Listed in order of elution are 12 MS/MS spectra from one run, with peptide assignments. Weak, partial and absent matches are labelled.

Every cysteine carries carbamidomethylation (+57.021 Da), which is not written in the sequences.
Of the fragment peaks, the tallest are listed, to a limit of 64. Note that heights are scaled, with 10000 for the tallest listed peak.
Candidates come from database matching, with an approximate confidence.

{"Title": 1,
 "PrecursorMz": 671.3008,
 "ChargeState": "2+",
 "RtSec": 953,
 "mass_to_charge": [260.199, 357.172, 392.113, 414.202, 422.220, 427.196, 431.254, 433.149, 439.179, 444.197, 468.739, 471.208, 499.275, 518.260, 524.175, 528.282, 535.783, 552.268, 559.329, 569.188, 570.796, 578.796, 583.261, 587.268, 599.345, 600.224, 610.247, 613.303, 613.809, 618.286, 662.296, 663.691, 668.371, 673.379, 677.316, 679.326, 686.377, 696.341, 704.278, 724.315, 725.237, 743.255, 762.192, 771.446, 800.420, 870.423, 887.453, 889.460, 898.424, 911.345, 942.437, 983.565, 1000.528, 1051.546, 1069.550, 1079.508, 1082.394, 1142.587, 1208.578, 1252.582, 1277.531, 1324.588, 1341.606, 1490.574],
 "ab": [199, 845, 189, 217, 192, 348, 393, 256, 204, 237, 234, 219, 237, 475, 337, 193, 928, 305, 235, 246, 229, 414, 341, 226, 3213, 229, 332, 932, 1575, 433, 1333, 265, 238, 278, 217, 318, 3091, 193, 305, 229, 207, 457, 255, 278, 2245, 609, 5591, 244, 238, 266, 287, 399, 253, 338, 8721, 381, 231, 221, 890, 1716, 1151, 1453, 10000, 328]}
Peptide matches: {"SSS(+79.97)ISNSPAGNLK": "65%", "SS(+79.97)SISNSPAGNLK": "30%"}
Too few site-determining ions to place the modification firmly.
Fragment assignments, taking the likeliest candidate:
260.199  y2
431.254  y4
599.345  y6
686.377  y7
800.420  y8
887.453  y9
1000.528  y10
743.255  b7
911.345  b9
1082.394  b11
668.371  y7-18
870.423  y9-17
1069.550  y11-98
578.796  y12-98^2+
357.172  b4-98
524.175  b5-18
725.237  b7-18
662.296  precursor-18^2+

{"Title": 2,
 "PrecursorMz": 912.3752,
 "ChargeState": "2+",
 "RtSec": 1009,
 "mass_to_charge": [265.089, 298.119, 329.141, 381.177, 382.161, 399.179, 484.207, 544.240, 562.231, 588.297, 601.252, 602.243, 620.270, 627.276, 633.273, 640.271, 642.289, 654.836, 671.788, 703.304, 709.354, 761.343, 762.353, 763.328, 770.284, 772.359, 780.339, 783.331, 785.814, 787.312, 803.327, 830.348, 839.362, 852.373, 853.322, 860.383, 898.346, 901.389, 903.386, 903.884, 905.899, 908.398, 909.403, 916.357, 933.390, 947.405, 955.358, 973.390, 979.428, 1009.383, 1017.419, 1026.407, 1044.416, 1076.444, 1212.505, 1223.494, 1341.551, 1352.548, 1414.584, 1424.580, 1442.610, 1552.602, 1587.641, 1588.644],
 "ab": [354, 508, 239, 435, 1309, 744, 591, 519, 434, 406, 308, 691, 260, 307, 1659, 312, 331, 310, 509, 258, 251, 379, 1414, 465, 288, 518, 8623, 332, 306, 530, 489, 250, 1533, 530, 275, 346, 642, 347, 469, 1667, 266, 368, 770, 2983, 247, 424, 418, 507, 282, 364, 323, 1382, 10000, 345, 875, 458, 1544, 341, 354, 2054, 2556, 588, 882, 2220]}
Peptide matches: {"QSEQQEGEGAPAETYAE": "99%"}
Order taken from the database: Q1-Q5, E6-G7, P11-A12, Y15-E17
Fragment assignments:
382.161  y3
780.339  y7
908.398  y9
1223.494  y12
601.252  b5
787.312  b7
916.357  b8
973.390  b9
1044.416  b10
1212.505  b12
1341.551  b13
1442.610  b14
1076.444  y11-18
770.284  b7-17
898.346  b8-18
955.358  b9-18
1026.407  b10-18
1424.580  b14-18
1587.641  b15-18
1588.644  b15-17
903.386  precursor-18^2+
903.884  precursor-17^2+

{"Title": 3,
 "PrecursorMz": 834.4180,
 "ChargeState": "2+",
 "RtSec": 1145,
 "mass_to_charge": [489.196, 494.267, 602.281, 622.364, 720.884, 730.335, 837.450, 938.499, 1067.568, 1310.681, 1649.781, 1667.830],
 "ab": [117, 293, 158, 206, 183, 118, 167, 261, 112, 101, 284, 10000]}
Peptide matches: {"LDEMLQTSQKPLQH": "90%"}
Order taken from the database: L1-E3, S8-Q9, P11-H14
Fragment assignments:
494.267  y4
622.364  y5
837.450  y7
938.499  y8
1310.681  y11
489.196  b4
602.281  b5
730.335  b6
1667.830  precursor

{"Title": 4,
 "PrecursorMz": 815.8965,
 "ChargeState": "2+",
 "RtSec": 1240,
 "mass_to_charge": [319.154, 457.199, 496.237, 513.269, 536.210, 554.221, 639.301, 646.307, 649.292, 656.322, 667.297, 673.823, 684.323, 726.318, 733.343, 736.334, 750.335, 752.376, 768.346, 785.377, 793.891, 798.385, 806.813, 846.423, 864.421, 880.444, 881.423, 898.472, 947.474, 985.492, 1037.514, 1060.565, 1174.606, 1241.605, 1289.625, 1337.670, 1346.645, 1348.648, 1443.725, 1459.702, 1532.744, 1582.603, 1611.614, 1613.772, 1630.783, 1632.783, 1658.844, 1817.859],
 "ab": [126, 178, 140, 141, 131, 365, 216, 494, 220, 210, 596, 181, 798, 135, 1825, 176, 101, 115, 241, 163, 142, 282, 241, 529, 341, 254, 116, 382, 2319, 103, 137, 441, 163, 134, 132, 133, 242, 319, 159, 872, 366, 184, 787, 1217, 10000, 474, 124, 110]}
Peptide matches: {"GNLGDNITISQQADGK": "99%"}
Order taken from the database: G1-N2, D14-K16
Fragment assignments:
319.154  y3
646.307  y6
733.343  y7
846.423  y8
947.474  y9
1060.565  y10
1174.606  y11
1289.625  y12
1346.645  y13
673.823  y13^2+
1459.702  y14
457.199  b5
684.323  b7
785.377  b8
898.472  b9
985.492  b10
1241.605  b12
554.221  b6-17
667.297  b7-17
768.346  b8-17
880.444  b9-18
881.423  b9-17
1630.783  precursor

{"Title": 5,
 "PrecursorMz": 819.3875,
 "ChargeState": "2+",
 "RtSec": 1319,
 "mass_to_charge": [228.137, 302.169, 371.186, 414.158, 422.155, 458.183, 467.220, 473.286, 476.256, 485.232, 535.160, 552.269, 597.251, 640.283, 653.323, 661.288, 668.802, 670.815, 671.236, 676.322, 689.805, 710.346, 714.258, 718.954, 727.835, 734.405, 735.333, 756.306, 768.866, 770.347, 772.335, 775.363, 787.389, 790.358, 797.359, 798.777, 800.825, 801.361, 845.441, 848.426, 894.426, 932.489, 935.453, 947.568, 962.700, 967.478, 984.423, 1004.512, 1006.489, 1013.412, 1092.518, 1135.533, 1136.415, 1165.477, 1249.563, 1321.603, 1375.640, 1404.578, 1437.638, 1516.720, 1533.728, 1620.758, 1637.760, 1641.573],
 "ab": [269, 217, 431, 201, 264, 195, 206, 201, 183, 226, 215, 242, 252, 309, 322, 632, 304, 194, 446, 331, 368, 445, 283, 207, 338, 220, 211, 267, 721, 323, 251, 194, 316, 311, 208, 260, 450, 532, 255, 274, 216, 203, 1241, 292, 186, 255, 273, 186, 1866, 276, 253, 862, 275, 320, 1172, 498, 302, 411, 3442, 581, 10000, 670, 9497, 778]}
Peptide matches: {"SITSNEASDLM(+15.99)GQIR": "99%"}
Order taken from the database: S1-I2, D9-M11, G12-R15
Fragment assignments:
473.286  y4
848.426  y7
935.453  y8
1006.489  y9
1135.533  y10
1249.563  y11
668.802  y12^2+
1437.638  y13
302.169  b3
790.358  b8
1165.477  b11
1533.728  y14-17
371.186  b4-18
485.232  b5-18
772.335  b8-18
787.389  precursor-64^2+
1637.760  precursor

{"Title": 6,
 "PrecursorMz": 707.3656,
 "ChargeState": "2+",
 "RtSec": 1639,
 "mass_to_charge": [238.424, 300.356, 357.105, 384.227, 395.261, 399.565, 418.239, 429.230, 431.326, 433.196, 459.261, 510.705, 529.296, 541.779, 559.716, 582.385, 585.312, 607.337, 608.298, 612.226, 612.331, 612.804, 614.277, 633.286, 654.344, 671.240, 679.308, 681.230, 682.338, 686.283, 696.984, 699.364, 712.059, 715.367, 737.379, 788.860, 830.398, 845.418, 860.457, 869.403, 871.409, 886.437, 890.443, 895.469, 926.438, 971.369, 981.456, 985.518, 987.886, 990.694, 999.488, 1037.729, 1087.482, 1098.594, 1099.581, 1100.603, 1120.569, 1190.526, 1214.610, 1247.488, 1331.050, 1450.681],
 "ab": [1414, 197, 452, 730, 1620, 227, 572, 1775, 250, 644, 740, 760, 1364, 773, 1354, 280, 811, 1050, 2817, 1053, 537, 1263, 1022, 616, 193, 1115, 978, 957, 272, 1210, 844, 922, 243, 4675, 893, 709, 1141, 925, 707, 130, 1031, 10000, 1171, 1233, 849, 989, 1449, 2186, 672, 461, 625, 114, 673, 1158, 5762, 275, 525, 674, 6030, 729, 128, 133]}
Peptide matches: {"DSILVGNPAEVSGR": "90%"}
Order taken from the database: D1-I3, G6-N7, P8-E10, V11-R14
Fragment assignments:
418.239  y4
715.367  y7
886.437  y9
985.518  y10
1098.594  y11
429.230  b4
699.364  b7
869.403  y9-17
682.338  b7-17

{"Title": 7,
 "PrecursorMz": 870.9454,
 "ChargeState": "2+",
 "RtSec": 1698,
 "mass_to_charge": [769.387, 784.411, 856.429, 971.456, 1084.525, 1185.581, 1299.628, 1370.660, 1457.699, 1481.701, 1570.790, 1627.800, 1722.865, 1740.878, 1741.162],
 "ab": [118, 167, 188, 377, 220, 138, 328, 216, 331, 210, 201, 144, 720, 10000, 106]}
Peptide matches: {"IGLSANTIDSHEGWIK": "99%"}
Order taken from the database: H11-W14, I15-K16
Fragment assignments:
769.387  y6
856.429  y7
971.456  y8
1084.525  y9
1185.581  y10
1299.628  y11
1370.660  y12
1457.699  y13
1570.790  y14
1627.800  y15
1481.701  b14
1740.878  precursor

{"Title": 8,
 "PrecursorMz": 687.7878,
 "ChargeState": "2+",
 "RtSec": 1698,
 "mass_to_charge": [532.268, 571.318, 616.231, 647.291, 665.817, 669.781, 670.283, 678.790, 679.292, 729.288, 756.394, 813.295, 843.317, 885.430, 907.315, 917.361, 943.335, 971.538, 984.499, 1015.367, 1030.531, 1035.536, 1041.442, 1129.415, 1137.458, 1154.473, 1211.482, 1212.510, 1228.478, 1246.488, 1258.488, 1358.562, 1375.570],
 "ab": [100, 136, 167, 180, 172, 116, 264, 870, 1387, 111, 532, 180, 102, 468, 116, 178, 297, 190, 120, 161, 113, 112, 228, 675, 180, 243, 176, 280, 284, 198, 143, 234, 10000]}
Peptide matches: {"YGLVELDGDNVK and an iron(III) ion in place of three protons (+52.911 Da), position not fixed by the fragments": "40%", "anything else": "60%"}
Fragment assignments:
532.268  y5
647.291  y6
1154.473  y10
843.317  b7
1015.367  b9
1129.415  b10
1228.478  b11
1137.458  y10-17
678.790  precursor-18^2+
679.292  precursor-17^2+

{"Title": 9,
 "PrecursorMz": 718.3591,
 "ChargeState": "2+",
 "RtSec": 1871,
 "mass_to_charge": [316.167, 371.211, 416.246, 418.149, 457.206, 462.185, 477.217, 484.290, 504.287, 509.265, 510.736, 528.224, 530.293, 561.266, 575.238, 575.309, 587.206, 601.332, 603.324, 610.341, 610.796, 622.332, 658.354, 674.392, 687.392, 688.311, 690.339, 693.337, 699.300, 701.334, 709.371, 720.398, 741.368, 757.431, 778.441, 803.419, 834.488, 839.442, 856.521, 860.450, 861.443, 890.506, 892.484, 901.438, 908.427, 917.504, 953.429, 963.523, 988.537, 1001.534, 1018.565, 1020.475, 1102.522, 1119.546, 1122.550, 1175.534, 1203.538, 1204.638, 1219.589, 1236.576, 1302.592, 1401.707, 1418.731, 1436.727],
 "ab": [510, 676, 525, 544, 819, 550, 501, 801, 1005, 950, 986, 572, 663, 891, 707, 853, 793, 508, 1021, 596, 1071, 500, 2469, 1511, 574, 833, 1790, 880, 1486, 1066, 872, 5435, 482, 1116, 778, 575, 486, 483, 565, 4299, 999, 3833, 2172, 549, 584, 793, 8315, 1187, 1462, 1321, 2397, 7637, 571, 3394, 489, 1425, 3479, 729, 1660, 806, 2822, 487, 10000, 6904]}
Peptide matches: {"CAWQGLPVHVAPT": "80%", "anything else": "20%"}
Fragment assignments:
720.398  y7
890.506  y9
1018.565  y10
1204.638  y11
418.149  b3
1219.589  b11
1001.534  y10-17
699.300  b6-17

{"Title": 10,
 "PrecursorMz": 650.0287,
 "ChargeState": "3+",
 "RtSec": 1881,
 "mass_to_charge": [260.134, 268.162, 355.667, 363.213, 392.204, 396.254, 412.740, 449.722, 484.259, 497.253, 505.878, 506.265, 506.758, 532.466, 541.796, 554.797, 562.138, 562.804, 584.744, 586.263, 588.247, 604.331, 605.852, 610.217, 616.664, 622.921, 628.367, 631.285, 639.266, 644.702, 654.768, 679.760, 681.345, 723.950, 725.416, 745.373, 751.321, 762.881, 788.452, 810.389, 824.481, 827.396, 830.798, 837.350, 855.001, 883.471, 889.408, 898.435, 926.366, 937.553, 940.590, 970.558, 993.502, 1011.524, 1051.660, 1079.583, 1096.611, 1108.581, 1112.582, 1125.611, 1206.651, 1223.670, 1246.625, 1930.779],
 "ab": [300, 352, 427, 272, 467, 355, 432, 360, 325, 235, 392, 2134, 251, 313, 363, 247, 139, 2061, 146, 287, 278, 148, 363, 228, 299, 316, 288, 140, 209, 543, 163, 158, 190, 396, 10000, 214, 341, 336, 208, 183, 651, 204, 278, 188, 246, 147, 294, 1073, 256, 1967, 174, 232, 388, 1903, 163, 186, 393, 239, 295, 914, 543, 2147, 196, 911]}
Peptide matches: {"QDQMKPVAIIVPAEPALK": "90%"}
Order taken from the database: Q1-K5, P6-V7, A13-K18
Fragment assignments:
628.367  y6
725.416  y7
363.213  y7^2+
824.481  y8
412.740  y8^2+
937.553  y9
631.285  b5
827.396  b7
898.435  b8
449.722  b8^2+
1011.524  b9
506.265  b9^2+
562.804  b10^2+
1223.670  b11
355.667  b6-18^2+
810.389  b7-17
993.502  b9-18
497.253  b9-18^2+
1206.651  b11-17
268.162  int. PVA
396.254  int. KPVA

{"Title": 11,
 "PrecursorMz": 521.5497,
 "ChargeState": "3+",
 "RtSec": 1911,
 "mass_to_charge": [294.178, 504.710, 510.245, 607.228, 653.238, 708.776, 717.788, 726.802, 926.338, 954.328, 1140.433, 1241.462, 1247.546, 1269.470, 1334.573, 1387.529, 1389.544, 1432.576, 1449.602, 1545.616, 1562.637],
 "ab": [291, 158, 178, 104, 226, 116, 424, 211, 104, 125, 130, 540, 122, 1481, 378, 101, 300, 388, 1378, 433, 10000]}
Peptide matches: unknown

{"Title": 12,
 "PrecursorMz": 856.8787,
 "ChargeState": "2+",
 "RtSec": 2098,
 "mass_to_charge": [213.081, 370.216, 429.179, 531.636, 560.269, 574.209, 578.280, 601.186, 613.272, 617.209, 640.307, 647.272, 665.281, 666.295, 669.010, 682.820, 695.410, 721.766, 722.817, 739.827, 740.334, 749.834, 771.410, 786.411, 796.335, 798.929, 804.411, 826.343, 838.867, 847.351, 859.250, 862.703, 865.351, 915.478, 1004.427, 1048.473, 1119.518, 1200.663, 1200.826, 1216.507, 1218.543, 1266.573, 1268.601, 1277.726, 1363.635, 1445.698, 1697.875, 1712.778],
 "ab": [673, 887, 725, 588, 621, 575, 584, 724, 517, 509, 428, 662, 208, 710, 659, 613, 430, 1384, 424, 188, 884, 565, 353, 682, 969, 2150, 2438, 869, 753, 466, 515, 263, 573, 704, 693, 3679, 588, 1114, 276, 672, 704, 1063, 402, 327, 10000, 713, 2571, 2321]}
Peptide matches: {"SFDPFAEAEDSVGDVK": "65%", "anything else": "35%"}
Fragment assignments:
1048.473  y10
1119.518  y11
560.269  y11^2+
1266.573  y12
1363.635  y13
739.827  y14^2+
665.281  b6
865.351  b8
429.179  b4-18
647.272  b6-18
847.351  b8-18

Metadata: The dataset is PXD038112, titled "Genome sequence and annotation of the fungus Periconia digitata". Sampled organism(s): Periconia digitata. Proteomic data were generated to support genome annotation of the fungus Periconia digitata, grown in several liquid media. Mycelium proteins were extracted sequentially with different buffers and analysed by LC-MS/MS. The sample: strain: Y3 (CNCM I-4278); material: mycelium. The proteins underwent trypsin digestion. Acquisition instrument: timsTOF Pro.